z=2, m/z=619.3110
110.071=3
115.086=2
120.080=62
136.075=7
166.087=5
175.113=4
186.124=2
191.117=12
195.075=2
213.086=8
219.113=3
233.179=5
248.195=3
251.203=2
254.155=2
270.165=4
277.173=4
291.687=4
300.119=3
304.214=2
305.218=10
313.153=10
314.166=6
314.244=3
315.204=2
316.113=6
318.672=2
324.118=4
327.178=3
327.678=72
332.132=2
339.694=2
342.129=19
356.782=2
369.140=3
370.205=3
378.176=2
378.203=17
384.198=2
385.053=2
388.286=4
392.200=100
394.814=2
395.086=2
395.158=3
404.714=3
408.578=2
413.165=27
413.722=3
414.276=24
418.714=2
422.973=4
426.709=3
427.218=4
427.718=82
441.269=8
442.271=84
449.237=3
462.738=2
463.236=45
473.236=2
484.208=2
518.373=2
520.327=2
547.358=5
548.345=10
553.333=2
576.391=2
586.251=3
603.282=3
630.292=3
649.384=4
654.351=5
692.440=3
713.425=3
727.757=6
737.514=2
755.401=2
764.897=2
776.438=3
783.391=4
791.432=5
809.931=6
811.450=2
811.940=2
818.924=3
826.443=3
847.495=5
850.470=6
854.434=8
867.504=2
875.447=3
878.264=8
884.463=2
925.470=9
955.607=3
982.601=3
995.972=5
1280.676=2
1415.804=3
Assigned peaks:
166.09: y1
313.15: y2
442.27: b1
654.35: b3
783.39: b4
392.20: b4++
854.43: b5
427.72: b5++
925.47: b6
463.24: b6++
418.71: b5-H2O++
414.28: a1
755.40: a4
191.12: internal-AF-CO
213.09: internal-PD
219.11: internal-AF
316.11: internal-DEA
324.12: internal-PDE-H2O
342.13: internal-PDE
413.17: internal-PDEA
110.07: imm. H
120.08: imm. F
Plausible peptides:
1. [TMTpro]-HPDEAAFF | probable
Modifications: a TMTpro tag on the N-terminus
Molecular formula: C52[13C]7H81N11[15N]2O16
Calculated mass: 1236.6100 Da
Explained intensity: 60%
Cleavages seen: 6 of 7
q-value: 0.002
Species: Homo sapiens
Neutral mass: 1236.607 Da
Residues whose order the peaks leave open: P2-D3

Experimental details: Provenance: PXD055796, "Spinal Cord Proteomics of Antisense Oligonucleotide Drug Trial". Species sampled: Homo sapiens. Sample conditions: run type: fraction series; material: spinal cord tissue; extract: high-pH reversed-phase peptide fraction; fraction: 49. Protease for the digest: trypsin. Run on Orbitrap Astral, fragmented with HCD.